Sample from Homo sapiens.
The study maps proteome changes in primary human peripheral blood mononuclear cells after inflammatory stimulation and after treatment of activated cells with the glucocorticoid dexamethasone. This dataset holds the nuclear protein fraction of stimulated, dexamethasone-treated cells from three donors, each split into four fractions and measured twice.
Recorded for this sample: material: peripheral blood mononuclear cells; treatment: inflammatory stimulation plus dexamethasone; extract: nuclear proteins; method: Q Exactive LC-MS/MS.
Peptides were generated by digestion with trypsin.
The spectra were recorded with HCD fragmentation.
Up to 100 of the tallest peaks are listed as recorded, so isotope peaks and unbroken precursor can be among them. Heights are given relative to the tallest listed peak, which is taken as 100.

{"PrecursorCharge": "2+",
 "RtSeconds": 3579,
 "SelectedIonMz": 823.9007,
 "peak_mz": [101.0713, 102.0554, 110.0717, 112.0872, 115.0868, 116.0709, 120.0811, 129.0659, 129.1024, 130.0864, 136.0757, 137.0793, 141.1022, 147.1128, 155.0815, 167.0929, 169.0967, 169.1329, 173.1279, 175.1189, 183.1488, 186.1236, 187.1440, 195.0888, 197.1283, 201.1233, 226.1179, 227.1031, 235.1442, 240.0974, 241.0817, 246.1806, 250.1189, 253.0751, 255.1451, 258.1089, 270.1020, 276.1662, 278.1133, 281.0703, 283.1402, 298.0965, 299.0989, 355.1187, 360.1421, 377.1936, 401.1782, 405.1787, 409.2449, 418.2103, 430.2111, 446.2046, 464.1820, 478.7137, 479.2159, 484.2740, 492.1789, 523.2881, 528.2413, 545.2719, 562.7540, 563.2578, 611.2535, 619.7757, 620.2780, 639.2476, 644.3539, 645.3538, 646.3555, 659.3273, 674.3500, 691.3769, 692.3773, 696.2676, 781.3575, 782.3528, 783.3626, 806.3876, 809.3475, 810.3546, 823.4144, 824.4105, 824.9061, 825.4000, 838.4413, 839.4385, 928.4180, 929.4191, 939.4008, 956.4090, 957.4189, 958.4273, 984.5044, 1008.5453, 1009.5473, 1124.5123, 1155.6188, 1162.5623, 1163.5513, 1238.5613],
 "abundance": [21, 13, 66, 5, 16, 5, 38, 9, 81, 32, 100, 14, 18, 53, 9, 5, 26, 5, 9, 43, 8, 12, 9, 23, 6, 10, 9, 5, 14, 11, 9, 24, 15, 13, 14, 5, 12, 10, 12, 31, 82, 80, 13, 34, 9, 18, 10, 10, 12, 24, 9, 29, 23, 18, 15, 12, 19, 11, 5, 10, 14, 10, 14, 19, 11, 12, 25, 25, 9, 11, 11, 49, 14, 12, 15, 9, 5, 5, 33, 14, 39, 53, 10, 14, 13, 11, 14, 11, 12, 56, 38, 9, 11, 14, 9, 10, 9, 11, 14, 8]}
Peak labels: 147.1128 = y1, 246.1806 = y2, 409.2449 = y3, 523.2881 = y4, 691.3769 = y6, 838.4413 = y7, 1008.5453 = y9, 1155.6188 = y10, 298.0965 = b2, 355.1187 = b3, 492.1789 = b4, 639.2476 = b5, 696.2676 = b6, 809.3475 = b7, 405.1787 = b7^2, 956.4090 = b8, 478.7137 = b8^2, 1124.5123 = b10, 562.7540 = b10^2, 1238.5613 = b11, 619.7757 = b11^2, 129.1024 = y1-18, 130.0864 = y1-17, 674.3500 = y6-17, 270.1020 = a2, 464.1820 = a4, 611.2535 = a5, 781.3575 = a7, 928.4180 = a8, 141.1022 = int(PA-28), 167.0929 = int(HG-28), 169.0967 = int(PA), 195.0888 = int(HG), 250.1189 = int(NY-28), 278.1133 = int(NY), 283.1402 = int(PAN), 430.2111 = int(FPAN), 446.2046 = int(PANY), 479.2159 = int(HGHF), 545.2719 = int(PANYV), 110.0717 = imm. H, 120.0811 = imm. F, 136.0757 = imm. Y, 137.0793 = imm. Y 13C, 299.0989 = b2 13C, 563.2578 = b10^2 13C, 620.2780 = b11^2 13C, 692.3773 = y6 13C, 810.3546 = b7 13C, 839.4385 = y7 13C, 929.4191 = a8 13C, 957.4189 = b8 13C, 958.4273 = b8 13C2, 1009.5473 = y9 13C
Candidates:
1) C(+57.02)HGHFGLFPANYVK 99%
Modifications: carbamidomethylation on C1
Chemical formula: C77H107N21O18S
Calculated monoisotopic mass: 1645.7824 Da
Explained intensity: 67%
Bond coverage: 11 of 13
Neutral mass: 1645.787 Da
Residues whose order the peaks leave open: C1-H2, P9-A10